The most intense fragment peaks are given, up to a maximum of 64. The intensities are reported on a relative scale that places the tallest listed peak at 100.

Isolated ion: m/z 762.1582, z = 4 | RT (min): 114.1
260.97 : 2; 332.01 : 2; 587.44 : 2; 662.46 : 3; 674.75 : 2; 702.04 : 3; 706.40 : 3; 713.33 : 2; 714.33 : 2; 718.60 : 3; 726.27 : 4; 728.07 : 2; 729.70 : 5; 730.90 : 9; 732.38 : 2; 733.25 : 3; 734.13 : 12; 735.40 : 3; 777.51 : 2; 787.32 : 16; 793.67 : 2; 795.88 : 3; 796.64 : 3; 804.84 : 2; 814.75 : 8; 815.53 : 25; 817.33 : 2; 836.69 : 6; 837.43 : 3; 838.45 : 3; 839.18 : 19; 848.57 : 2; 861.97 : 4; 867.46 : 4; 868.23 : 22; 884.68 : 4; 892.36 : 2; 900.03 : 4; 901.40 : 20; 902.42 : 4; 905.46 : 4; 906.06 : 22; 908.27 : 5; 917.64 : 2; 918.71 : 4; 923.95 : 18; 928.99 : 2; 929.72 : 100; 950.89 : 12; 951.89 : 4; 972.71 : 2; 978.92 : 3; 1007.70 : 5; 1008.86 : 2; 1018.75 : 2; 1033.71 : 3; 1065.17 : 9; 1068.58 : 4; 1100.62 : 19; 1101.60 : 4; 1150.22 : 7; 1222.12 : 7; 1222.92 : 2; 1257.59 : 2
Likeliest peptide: LM[Oxidation]ANSAGSVADLVEVGIRVEGLADVIM[Oxidation]KR - high
Modifications: oxidation on M2 and oxidation on M27; Elemental formula: C129H225N37O43S2; Calculated mass: 3044.5998 Da; Explained intensity: 15%; Cleavages seen: 7 of 28; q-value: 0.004; Precursor neutral mass: 3044.604 Da
Fragment annotation: b10-NH3 or y16^2 901.40; y14^2 787.32; y20^3 734.13; y17^2 950.89; y15^2 836.69; y5 662.46; y6 777.51; y7 848.57

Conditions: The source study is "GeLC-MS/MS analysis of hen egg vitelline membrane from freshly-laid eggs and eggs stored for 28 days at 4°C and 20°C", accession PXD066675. Derived from Gallus gallus. The sample: strain: Lohmann Tradition laying hens; material: egg vitelline membrane; time: 0 days (freshly laid); treatment: none (freshly laid). The sample was digested using trypsin. Measurements were performed with LTQ Orbitrap Velos as the instrument. Fragments were measured at unit resolution, so match them within 0.5 m/z.